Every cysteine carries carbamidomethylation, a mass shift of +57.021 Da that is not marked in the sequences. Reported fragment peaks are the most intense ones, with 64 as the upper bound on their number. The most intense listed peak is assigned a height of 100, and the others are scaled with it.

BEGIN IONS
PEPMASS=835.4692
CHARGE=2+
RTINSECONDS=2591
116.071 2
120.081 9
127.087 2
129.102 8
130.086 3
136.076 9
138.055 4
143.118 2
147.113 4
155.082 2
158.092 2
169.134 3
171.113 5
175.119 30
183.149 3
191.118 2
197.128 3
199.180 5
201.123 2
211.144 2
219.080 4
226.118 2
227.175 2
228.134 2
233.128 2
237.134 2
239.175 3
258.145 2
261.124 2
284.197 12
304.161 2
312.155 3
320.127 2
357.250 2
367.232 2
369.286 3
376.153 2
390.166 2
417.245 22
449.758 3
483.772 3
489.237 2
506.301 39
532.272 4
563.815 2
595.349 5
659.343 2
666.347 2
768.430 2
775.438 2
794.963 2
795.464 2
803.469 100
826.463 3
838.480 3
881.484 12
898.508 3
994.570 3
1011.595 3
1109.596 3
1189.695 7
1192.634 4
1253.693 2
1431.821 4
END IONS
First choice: IGLLM(+15.99)DIPLRDIER, confident, 99%
Modifications: oxidation on M5
Chemical formula: C73H128N20O22S
Precursor error: +0.3 ppm
Cleavages seen: 9 of 13
Protein: DNA-directed RNA polymerase subunit beta' (rpoC, B6ENR2)
Residues: 124-137
Taxon: Aliivibrio salmonicida
Order not fixed by the main ion series: I1-G2, L4-M5, P8-R10
Peak assignments:
mz,ion
143.118,a2
158.092,y1-NH3
171.113,b2
175.119,y1
284.197,b3
304.161,y2
376.153,int. LM(+15.99)D
417.245,y3
449.758,y7²⁺
489.237,int. LLM(+15.99)D
506.301,y8²⁺
532.272,y4
563.815,y9²⁺
595.349,b6-CH4SO
659.343,b6
803.469,p-CH4SO²⁺
826.463,p-H2O²⁺
881.484,y7-NH3
898.508,y7
994.570,y8-NH3
1011.595,y8
1109.596,y9-NH3
1189.695,b11-CH4SO
1253.693,b11
1431.821,b13-CH4SO

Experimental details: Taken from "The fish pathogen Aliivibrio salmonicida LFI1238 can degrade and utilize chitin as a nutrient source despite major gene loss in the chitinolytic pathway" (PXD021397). Taxonomy: Aliivibrio salmonicida LFI1238. Sample details: strain: LFI1238; medium: minimal medium with 1% beta-chitin as sole carbon source; time: mid-exponential phase. Proteolysis: trypsin. Spectra were recorded on Q Exactive using HCD fragmentation.